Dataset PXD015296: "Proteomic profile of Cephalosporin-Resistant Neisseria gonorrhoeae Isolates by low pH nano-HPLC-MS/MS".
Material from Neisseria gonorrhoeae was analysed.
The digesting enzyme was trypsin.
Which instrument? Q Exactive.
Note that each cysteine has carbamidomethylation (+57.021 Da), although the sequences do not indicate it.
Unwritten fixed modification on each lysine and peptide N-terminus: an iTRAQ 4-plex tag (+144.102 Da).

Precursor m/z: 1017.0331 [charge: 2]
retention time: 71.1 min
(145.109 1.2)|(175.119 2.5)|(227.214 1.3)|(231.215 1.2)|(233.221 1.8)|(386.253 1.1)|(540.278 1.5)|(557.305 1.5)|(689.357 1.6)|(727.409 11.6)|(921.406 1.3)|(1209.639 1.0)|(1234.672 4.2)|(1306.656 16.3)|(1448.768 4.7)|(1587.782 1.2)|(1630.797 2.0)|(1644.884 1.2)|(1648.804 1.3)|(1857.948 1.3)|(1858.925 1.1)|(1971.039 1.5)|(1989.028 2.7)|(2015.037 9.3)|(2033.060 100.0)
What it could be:
1. IQPVGQLTMGDGIPVGER + a sodium ion in place of a proton (+21.982 Da) (site open) | 0.40
Observed mass: 2032.052 Da
Ions assigned: 145.109 -> cleaved tag; 175.119 -> y1; 386.253 -> b2; 540.278 -> y5-17; 557.305 -> y5; 727.409 -> y7; 1306.656 -> b11; 1630.797 -> y16-17; 2033.060 -> parent